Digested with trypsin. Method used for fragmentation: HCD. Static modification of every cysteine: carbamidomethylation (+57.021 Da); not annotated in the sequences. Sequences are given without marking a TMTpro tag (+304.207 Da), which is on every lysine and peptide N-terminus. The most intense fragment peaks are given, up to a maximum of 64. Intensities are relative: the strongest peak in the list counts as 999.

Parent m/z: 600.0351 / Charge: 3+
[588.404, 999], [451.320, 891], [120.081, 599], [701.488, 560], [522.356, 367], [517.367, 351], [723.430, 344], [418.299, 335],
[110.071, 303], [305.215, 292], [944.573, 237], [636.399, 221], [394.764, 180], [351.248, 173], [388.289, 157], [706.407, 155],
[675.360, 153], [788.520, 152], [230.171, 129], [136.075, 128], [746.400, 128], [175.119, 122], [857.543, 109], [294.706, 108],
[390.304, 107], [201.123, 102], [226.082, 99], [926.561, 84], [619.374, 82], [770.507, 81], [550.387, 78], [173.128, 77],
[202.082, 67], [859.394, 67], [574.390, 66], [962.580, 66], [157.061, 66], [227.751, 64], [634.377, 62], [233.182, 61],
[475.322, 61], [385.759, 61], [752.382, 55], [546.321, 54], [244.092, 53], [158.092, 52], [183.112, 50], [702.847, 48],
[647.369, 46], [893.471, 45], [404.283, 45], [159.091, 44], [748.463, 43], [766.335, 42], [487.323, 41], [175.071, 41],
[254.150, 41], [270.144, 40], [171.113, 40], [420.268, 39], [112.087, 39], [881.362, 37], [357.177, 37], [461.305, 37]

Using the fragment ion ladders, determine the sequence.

With m/z 600.0351 and charge 3+, the precursor has a neutral mass of 1797.083 Da.

With water plus a proton (19.018) as the starting point, the y ladder from the C-terminus reads:
y1 451.320: +432.302 = K(+304.21)
y2 522.356: +71.036 = A
y3 636.399: +114.043 = N
y4 723.430: +87.031 = S
MH+ minus the last y ion: 1074.66 = residues left unassigned

b series, N-terminal residue first, counted from a proton (1.007):
b1 418.299: +417.292 = L/I with the terminal +304.21
b2 517.367: +99.068 = V
b3 588.404: +71.037 = A
b4 701.488: +113.084 = L/I
b5 788.520: +87.032 = S
b7 962.580: +174.060 = a gap consistent with S + S

Joining the ladders at b 962.580 and y 723.430: 113.09 = L/I

Combined: LVALS<174.060>LSNAK. These steps give only the mass of each gap. Each L may be isoleucine.

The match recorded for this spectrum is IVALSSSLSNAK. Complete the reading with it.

174.060 = SS (calculated 174.064)
The whole peptide comes to 1797.086 Da, against 1797.083 measured.

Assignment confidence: high, 99%
Peak annotations: [(451.320, "y(1)"), (522.356, "y(2)"), (636.399, "y(3)"), (723.430, "y(4)"), (418.299, "b(1)"), (517.367, "b(2)"), (588.404, "b(3)"), (701.488, "b(4)"), (788.520, "b(5)"), (962.580, "b(7)"), (619.374, "y(3)-NH3"), (706.407, "y(4)-NH3"), (770.507, "b(5)-H2O"), (857.543, "b(6)-H2O"), (944.573, "b(7)-H2O"), (390.304, "a(1)"), (157.061, "int. SS-H2O"), (171.113, "int. VA"), (173.128, "int. LS-CO"), (175.071, "int. SS"), (183.112, "int. LS-H2O"), (201.123, "int. LS"), (202.082, "int. SN"), (305.215, "intact tag")]